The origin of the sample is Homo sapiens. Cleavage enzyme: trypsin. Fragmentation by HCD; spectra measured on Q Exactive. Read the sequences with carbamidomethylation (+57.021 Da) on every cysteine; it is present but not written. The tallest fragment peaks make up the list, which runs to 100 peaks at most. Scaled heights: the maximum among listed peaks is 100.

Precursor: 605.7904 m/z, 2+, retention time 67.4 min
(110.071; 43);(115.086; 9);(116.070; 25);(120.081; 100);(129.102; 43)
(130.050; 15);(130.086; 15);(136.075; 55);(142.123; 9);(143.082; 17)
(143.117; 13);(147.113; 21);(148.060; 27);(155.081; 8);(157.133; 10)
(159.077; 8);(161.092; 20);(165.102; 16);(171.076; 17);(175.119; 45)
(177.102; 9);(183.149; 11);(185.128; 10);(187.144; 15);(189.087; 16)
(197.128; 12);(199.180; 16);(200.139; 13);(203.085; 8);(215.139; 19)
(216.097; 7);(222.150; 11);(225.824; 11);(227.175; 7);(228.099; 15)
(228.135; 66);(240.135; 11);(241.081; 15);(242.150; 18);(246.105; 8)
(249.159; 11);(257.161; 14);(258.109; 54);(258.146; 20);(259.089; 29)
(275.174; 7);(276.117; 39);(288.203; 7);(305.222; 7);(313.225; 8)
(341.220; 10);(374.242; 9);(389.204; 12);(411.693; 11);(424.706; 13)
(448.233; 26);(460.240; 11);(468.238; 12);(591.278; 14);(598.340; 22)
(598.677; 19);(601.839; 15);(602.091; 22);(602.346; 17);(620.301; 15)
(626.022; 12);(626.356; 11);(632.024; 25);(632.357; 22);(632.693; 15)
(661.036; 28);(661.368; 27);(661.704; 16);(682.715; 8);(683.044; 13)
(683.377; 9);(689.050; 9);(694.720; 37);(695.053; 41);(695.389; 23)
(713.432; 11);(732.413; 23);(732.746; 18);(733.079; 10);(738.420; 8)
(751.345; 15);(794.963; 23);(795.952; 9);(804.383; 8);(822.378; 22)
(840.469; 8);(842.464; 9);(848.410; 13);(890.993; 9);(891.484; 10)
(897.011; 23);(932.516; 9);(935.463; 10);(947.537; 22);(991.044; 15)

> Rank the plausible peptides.
FQSSAVMALQE
Probability: 0.98

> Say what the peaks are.
120.081 [immonium F]; 130.050 [y1-H2O]; 148.060 [y1]; 240.135 [int SAV-H2O]; 258.109 [y2-H2O]; 258.146 [int SAV]; 259.089 [y2-NH3]; 276.117 [y2]; 389.204 [y3]; 460.240 [y4]; 591.278 [y5]; 620.301 [b6]; 751.345 [b7]; 822.378 [b8]; 848.410 [y8]; 935.463 [b9]